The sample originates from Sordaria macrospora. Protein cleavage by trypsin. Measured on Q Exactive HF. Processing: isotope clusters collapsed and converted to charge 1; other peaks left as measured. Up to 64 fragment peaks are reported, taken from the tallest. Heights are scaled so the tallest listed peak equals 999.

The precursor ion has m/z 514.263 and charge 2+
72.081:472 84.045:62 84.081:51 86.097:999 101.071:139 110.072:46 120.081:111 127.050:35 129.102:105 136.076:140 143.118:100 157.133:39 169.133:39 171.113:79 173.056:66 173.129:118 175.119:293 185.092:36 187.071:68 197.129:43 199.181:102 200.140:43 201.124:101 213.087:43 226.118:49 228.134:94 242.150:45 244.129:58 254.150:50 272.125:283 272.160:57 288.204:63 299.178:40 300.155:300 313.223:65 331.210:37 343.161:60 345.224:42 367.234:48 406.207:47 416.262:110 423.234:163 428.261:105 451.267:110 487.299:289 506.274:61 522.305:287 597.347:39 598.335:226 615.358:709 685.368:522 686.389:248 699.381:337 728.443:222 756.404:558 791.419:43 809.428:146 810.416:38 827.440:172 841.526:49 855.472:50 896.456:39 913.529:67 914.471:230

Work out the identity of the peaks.
175.12 y1 +R; 423.23 y3 +TF; 522.31 y4 +V; 685.37 y5 +Y; 756.40 y6 +A; 855.47 y7 +V; 173.06 b2 +GD; 272.13 b3 +V; 343.16 b4 +A; 406.21 y3-NH3; 244.13 a3; 72.08 V immonium; 120.08 F immonium; 136.08 Y immonium

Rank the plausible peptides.
GDVAYVTFR
Reliability: 99%

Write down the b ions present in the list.
b2, b3 and b4.

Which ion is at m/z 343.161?
m/z 343.161 is b4: the first 4 residues (GDVA), charge 1+.

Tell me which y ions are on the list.
y1, y3, y4, y5, y6 and y7.